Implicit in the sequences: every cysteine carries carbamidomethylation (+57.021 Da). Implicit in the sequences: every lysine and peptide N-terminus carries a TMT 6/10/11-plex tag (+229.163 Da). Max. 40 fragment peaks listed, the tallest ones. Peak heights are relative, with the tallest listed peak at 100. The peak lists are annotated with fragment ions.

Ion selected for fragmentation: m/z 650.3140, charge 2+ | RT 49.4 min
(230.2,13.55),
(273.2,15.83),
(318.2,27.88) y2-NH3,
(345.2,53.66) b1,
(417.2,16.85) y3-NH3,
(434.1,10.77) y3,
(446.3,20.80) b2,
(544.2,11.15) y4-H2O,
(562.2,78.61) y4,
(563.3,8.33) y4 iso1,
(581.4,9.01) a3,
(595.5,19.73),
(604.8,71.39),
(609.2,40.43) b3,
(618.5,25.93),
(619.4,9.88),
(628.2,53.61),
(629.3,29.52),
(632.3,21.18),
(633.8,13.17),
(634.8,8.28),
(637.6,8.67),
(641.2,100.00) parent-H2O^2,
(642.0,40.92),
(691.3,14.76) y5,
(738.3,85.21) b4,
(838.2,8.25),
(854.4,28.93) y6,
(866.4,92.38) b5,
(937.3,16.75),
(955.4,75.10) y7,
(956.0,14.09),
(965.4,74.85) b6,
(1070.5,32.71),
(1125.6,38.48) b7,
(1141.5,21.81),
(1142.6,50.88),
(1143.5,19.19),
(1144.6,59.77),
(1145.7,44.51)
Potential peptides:
#1 DTYEQVCR [99%]
Monoisotopic mass: 1298.6128 Da; Precursor error: +0.5 ppm; Matched intensity: 57%; Bond coverage: 7 of 7; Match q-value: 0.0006; Source protein: Dynein-1-alpha heavy chain (PAPYR_6141, A0ABQ8UIC2); Location: 537-544; Taxon: Paratrimastix pyriformis; Measured neutral mass: 1298.613 Da; Stretches of unproven order: none

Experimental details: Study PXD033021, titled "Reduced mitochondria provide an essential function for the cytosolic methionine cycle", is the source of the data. Sample organism: Paratrimastix pyriformis. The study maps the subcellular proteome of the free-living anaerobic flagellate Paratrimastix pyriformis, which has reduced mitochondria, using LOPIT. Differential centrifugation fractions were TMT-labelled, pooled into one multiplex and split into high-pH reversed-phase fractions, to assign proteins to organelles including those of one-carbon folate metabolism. The sample: material: cells; tmt channels: differential centrifugation subcellular fractions (LOPIT). Proteolytic enzyme: trypsin. Which instrument and fragmentation? Orbitrap Fusion and CID. Fragment m/z values are accurate only to about 0.5.